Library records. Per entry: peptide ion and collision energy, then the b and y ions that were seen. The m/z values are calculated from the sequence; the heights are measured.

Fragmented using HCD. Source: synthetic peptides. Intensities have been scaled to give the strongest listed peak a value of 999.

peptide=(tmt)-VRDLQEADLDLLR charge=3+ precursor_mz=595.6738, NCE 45
175.12 999 y1
243.17 100 b2++
288.20 100 y2
300.69 440 b3++
329.24 140 b1
357.23 60 b4++
401.29 749 y3
421.26 120 b5++
485.34 20 b2
485.78 210 b6++
516.31 170 y4
521.30 100 b7++
578.81 849 b8++
600.37 70 b3
629.40 420 y5
635.35 60 b9++
692.87 380 b10++
713.45 90 b4
744.43 150 y6
805.95 20 b12++
815.46 190 y7
841.51 40 b5
944.50 100 y8
970.55 40 b6
1041.59 20 b7
1072.56 40 y9
1156.62 150 b8
1185.65 50 y10
1300.67 40 y11
1384.73 80 b10

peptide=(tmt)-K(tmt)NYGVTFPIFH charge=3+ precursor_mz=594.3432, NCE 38
156.08 959 y1
257.14 30 y4++
294.22 10 b1++
303.15 270 y2
351.24 30 b2++
432.77 30 b3++
461.28 150 b4++
510.82 270 b5++
513.28 30 y4
561.34 999 b6++
587.43 20 b1
634.87 729 b7++
683.40 60 b8++
701.47 10 b2
739.94 50 b9++
864.53 10 b3
921.56 20 b4
1020.62 30 b5
1121.67 50 b6
1268.74 30 b7

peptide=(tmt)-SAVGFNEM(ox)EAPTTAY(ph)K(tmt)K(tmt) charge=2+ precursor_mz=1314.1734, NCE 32
317.20 290 b1
376.28 549 y1
388.24 549 b2
487.31 999 b3
544.33 320 b4
691.40 440 b5
733.53 200 y2
805.44 340 b6
934.48 569 b7
976.56 210 y3
1047.60 190 y4
1071.02 110 y14++
1081.52 160 b8
1126.54 130 b16++
1148.65 150 y5
1210.56 320 b9
1346.75 949 y7
1417.79 400 y8

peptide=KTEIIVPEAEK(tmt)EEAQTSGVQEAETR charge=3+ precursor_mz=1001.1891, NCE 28
175.12 220 y1
276.17 539 y2
405.21 120 y3
476.25 300 y4
605.29 140 y5
733.35 340 y6
798.96 659 b12++
832.42 150 y7
863.48 999 b13++
889.44 460 y8
899.00 779 b14++
946.48 200 y15++
963.03 649 b15++
976.47 709 y9
1013.55 380 b16++
1046.52 200 y17++
1057.06 150 b17++
1077.52 929 y10
1159.57 619 y19++
1205.58 390 y11
1209.10 190 y20++
1265.65 160 y21++
1276.61 430 y12
1322.19 140 y22++
1363.70 230 b23++
1405.66 300 y13
1534.70 210 y14

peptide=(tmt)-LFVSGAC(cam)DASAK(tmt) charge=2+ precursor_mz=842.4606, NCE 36
343.25 839 b1
376.28 549 y1
447.31 240 y2
490.32 999 b2
534.34 290 y3
589.39 569 b3
605.38 819 y4
676.42 270 b4
720.41 160 y5
733.44 160 b5
804.48 160 b6
880.44 200 y6
951.48 140 y7
964.51 70 b7
1008.50 300 y8
1079.54 450 b8
1095.53 599 y9
1150.58 110 b9
1194.60 320 y10
1237.61 100 b10
1308.65 50 b11
1341.67 340 y11

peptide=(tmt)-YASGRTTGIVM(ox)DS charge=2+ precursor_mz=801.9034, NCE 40
106.05 88 y1
221.08 315 y2
368.11 175 y3
393.23 999 b1
433.24 140 b6++
464.27 561 b2
467.18 53 y4
483.76 88 b7++
512.27 596 b8++
551.30 263 b3
568.82 964 b9++
608.32 280 b4
618.35 701 b10++
749.38 175 b12++
764.43 53 b5
966.52 53 b7
1023.54 140 b8
1136.63 210 b9
1235.69 53 b10

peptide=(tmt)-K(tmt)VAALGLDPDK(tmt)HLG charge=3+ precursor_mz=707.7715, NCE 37
189.12 60 y2
294.22 210 b1++
326.18 220 y3
342.22 120 y4++
343.75 270 b2++
379.27 789 b3++
399.74 20 y5++
414.79 969 b4++
448.26 559 y6++
471.33 490 b5++
499.84 799 b6++
505.78 40 y7++
556.38 160 b7++
587.43 240 b1
590.83 20 y9++
613.90 999 b8++
683.44 370 y4
686.50 110 b2
719.94 90 b10++
757.53 160 b3
798.47 60 y5
828.57 180 b4
895.52 559 y6
898.57 50 b11++
941.65 100 b5
998.68 120 b6
1010.55 70 y7
1111.76 40 b7
1123.63 10 y8
1180.65 50 y9
1226.79 290 b8
1293.74 10 y10
1364.77 10 y11
1435.81 10 y12
1438.87 20 b10

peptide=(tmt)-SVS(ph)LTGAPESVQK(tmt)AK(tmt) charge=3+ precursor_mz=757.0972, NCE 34
317.20 260 b1
376.28 330 y1
402.79 90 y3++
416.27 280 b2
447.31 230 y2
466.82 150 y4++
516.35 100 y5++
559.87 460 y6++
672.92 999 y8++
708.43 460 y9++
736.95 480 y10++
787.47 420 y11++
804.57 120 y3
844.01 460 y12++
925.46 140 b7
927.51 80 y13++
932.63 100 y4
947.51 40 b14++
1344.83 70 y8

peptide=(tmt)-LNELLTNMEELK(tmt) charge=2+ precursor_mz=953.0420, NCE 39
343.25 629 b1
376.28 999 y1
457.30 360 b2
489.36 509 y2
586.34 939 b3
618.40 340 y3
699.42 739 b4
747.45 190 y4
812.51 470 b5
878.49 170 y5
913.56 220 b6
992.53 220 y6
1027.60 160 b7
1093.58 320 y7
1158.64 90 b8
1206.66 180 y8
1287.68 100 b9
1319.74 90 y9
1416.72 120 b10
1448.79 40 y10
1529.81 40 b11
1562.83 60 y11

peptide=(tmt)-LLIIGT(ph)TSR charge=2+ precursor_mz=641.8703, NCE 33
175.12 380 y1
262.15 170 y2
343.25 999 b1
363.20 829 y3
456.34 609 b2
569.42 799 b3
682.51 490 b4
714.32 50 y6
739.53 130 b5
827.40 80 y7
940.49 80 y8

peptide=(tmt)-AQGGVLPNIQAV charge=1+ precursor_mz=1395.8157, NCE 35
301.21 180 b1
429.27 170 b2
486.29 100 b3
543.31 609 b4
642.38 999 b5
754.45 20 y7
755.46 539 b6
852.51 10 b7
966.56 160 b8
967.56 30 y10
1079.64 30 b9
1207.70 20 b10